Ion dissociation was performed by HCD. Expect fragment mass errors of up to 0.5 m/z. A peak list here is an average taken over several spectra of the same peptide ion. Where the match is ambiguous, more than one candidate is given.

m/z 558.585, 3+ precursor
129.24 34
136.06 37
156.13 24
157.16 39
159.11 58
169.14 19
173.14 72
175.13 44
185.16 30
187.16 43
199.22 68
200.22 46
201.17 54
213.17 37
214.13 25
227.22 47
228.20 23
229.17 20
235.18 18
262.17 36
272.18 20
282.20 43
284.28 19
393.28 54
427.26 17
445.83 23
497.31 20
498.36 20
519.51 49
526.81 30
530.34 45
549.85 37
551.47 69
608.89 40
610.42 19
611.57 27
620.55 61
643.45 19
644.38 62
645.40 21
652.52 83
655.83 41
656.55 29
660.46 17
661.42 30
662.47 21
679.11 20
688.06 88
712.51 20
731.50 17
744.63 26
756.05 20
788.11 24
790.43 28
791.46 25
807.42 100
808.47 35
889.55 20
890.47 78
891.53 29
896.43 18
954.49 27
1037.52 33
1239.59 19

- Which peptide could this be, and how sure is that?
  VSLASDFM[+15.9949]YNHMSR
Reliability: near certain

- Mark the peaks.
  136.06  imm(Y)
157.16  y1-H2O
159.11  a2
169.14  b2-H2O
175.13  y1
187.16  b2
262.17  y2
272.18  a3
282.20  b3-H2O
393.28  y3
530.34  y4
551.47  y8^2
608.89  y9^2
643.45  y10-H2O^2
644.38  y5
645.40  y5+i
652.52  y10^2
688.06  y11^2
744.63  y12^2
788.11  y13^2
790.43  y6-NH3
807.42  y6
808.47  y6+i
954.49  y7

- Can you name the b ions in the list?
  b2.

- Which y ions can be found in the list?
  y1, y2, y3, y4, y5, y6, y7, y8, y9, y10, y11, y12 and y13.